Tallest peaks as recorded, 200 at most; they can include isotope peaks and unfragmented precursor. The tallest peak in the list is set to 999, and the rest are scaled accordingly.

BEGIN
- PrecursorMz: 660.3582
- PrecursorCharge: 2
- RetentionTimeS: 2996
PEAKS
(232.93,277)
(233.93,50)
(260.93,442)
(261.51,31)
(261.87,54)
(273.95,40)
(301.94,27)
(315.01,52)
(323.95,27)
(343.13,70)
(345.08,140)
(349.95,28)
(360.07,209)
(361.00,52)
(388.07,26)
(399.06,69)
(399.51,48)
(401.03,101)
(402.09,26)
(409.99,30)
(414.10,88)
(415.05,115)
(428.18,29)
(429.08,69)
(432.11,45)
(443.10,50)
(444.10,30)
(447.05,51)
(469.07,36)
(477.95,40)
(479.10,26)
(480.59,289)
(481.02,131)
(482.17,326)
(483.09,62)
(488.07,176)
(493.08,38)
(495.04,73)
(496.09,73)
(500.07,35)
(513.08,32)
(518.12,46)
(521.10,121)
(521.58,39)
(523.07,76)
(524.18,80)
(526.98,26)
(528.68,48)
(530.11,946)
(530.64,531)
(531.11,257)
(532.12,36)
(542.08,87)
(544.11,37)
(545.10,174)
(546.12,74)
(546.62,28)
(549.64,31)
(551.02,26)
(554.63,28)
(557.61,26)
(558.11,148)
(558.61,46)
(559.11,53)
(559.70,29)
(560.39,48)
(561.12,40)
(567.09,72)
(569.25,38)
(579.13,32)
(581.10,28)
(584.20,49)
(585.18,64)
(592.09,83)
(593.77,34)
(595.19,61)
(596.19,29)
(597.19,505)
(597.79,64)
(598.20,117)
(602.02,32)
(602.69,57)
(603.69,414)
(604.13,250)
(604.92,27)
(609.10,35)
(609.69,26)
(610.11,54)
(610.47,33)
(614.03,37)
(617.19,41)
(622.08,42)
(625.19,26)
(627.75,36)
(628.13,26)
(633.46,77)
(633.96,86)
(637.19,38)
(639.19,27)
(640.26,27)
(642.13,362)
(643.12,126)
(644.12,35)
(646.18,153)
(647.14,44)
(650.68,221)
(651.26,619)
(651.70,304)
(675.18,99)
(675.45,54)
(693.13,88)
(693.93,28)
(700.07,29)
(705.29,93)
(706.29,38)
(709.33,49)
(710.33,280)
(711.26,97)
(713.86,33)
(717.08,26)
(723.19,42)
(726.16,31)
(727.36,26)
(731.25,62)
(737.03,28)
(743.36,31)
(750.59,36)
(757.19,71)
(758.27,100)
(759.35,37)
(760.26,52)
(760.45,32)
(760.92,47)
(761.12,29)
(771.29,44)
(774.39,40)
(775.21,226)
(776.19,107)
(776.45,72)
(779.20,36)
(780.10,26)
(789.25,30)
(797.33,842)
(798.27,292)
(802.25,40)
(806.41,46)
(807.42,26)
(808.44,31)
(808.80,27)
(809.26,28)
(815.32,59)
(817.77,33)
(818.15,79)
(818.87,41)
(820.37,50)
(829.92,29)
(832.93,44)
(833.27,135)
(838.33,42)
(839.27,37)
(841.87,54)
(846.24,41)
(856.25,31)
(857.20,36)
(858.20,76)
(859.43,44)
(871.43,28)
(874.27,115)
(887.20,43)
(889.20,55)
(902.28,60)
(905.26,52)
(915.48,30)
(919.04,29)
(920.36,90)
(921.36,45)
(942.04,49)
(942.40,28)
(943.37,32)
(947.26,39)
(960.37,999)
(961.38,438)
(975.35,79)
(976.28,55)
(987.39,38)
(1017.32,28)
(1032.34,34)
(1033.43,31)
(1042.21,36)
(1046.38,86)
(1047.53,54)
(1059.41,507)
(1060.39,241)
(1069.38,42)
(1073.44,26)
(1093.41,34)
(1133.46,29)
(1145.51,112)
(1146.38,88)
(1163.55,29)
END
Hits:
  IFVYSIDHAVR (confidence 99%)
Mods: none | Molecular formula: C62H94N16O16 | Error: -1.2 ppm | Explained intensity: 44% | Bonds covered: 10 of 10 | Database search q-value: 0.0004 | Measured neutral mass: 1318.702 Da
Marked peaks: 345.08 = y3; 482.17 = y4; 597.19 = y5; 710.33 = y6; 797.33 = y7; 960.37 = y8; 480.59 = y8²⁺; 1059.41 = y9; 530.11 = y9²⁺; 603.69 = y10²⁺; 260.93 = b2; 360.07 = b3; 838.33 = b7; 975.35 = b8; 1046.38 = b9; 1145.51 = b10; 942.40 = y8-H2O; 705.29 = b6-H2O; 651.26 = precursor-H2O²⁺; 361.00 = b3+i; 483.09 = y4+i; 706.29 = b6-H2O+i; 711.26 = y6+i; 798.27 = y7+i; 961.38 = y8+i; 976.28 = b8+i; 1047.53 = b9+i; 1060.39 = y9+i; 1146.38 = b10+i

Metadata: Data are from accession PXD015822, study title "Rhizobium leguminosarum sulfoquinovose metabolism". Sample from Rhizobium cf. leguminosarum. Experimental condition: material: whole cell lysate; treatment: sulfoquinovose. Enzyme used for proteolysis: trypsin. Note that the data were acquired on LTQ Orbitrap Elite with CID fragmentation. Low-resolution MS/MS; allow 0.5 m/z on fragment masses.